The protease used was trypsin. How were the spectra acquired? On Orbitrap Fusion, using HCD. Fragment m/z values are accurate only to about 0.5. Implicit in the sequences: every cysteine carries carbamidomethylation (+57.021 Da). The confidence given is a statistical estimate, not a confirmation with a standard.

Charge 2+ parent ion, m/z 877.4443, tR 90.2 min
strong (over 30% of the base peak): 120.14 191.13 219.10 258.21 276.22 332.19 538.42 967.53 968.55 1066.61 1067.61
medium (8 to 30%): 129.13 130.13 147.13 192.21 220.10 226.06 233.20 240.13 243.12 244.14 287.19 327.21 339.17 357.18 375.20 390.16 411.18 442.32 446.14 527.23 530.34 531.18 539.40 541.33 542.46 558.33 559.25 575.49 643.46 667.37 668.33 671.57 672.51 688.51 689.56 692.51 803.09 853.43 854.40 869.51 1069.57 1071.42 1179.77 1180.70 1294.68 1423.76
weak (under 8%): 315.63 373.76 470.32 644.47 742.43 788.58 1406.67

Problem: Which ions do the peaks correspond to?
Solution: 120.14 immonium F, 129.13 y1-H2O, 147.13 y1, 191.13 a2, 219.10 b2, 258.21 y2-H2O, 276.22 y2, 332.19 b3, 357.18 y3-H2O, 375.20 y3, 538.42 y4, 558.33 b5-NH3, 575.49 b5, 667.37 y5, 671.57 b6-NH3, 688.51 b6, 689.56 b6+i, 853.43 y6, 967.53 y7, 1066.61 y8, 1069.57 b9-H2O, 1179.77 y9

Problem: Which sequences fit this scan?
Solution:
* AFIENLVNWEYVEK (confidence 99%)

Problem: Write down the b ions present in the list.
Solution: b2, b3, b5 and b6.

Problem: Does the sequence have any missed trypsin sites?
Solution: The peptide contains none.

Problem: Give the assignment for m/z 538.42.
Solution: m/z 538.42 is identified as y4, representing the last 4 residues (YVEK), charge 1+.

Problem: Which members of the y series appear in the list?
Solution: y1, y2, y3, y4, y5, y6, y7, y8 and y9.